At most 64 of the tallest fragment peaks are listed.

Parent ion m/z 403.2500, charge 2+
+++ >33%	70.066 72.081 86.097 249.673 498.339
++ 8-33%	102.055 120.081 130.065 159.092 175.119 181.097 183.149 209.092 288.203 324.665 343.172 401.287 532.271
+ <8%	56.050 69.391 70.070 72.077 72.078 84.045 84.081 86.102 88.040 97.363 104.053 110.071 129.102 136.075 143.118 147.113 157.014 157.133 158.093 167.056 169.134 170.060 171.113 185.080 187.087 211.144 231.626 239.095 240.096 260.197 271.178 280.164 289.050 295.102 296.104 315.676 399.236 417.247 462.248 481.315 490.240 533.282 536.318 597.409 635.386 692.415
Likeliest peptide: [Gln->pyro-Glu]-QPVPIIR
Confidence: 0.99
Chemical formula: C38H64N10O9
Monoisotopic mass: 804.4858 Da
Precursor mass error: -0.4 ppm
Share of listed intensity explained: 71%
From protein: Fumarate hydratase class II (fumC, A1B3A9)
Position in protein: 41-47
Taxon: Paracoccus denitrificans
Order not fixed by the main ion series: Q1-P2
Ion assignments:
P immonium 70.066
V immonium 72.081
a1 84.045
L/I immonium 86.097
y1-NH3 158.093
y1 175.119
a2 181.097
internal-PI-CO 183.149
b2 209.092
internal-PI 211.144
y4++ 249.673
y2-NH3 271.178
a3 280.164
y2 288.203
y3 401.287
y4-NH3 481.315
y4 498.339
y5 597.409
Probable co-eluting peptide: ARDFWDELR, 3+, precursor 403.20. Ions: b3 343.172, y3 417.247, b4 490.240, y4 532.271

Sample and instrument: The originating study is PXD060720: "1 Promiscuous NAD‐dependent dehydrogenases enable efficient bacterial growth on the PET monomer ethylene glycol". The sample comes from Paracoccus denitrificans SD1. The study asks which enzymes let Paracoccus denitrificans grow on the PET monomer ethylene glycol. Label-free whole-cell proteomics compared cells grown on ethylene glycol with cells grown on glyoxylate, and also profiled laboratory-evolved strains grown on ethylene glycol. Sample conditions: material: cells. Enzymatic digestion was performed using trypsin. Measured on Orbitrap Exploris 480 (HCD).